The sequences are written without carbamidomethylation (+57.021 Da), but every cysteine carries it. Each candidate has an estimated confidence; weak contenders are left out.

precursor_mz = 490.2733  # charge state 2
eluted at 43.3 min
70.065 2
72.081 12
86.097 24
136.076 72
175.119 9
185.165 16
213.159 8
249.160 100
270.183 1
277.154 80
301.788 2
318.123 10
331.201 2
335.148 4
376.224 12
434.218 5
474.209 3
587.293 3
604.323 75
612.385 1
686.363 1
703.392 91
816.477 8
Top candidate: YLVIGVCR
Reliability: very high
Modifications: only the fixed ones; Chemical formula: C44H74N12O11S; Calculated mass: 978.5321 Da; Error: -0.0 ppm; Share of listed intensity explained: 99%; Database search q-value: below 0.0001; From protein: Mitotic checkpoint protein BUB3 (SMACR_04766, A0A8S9A0V2); Residues: 313-320; Stretches of unproven order: I4-G5
Labelled peaks:
70.065 2 = ?
72.081 12 = imm(V)
86.097 24 = imm(L/I)
136.076 72 = imm(Y)
175.119 9 = y1
185.165 16 = internal LV-CO
213.159 8 = internal LV
249.160 100 = a2
270.183 1 = internal VIG
277.154 80 = b2
301.788 2 = ?
318.123 10 = y2-NH3
331.201 2 = ?
335.148 4 = y2
376.224 12 = b3
434.218 5 = y3
474.209 3 = y4-NH3
587.293 3 = y5-NH3
604.323 75 = y5
612.385 1 = ?
686.363 1 = y6-NH3
703.392 91 = y6
816.477 8 = y7

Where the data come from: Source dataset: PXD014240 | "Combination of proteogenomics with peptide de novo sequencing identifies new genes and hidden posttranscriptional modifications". The material is from Sordaria macrospora. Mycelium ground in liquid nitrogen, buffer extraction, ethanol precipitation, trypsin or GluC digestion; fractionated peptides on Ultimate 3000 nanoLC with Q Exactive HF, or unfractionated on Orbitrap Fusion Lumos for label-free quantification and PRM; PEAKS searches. Experimental condition: strain: R19027 (wild type); genotype: wild type; genome: PRJNA391581; material: mycelium; time: 7 days; medium: BMM liquid medium; method: trypsin digestion, pH 8. The protease here was trypsin.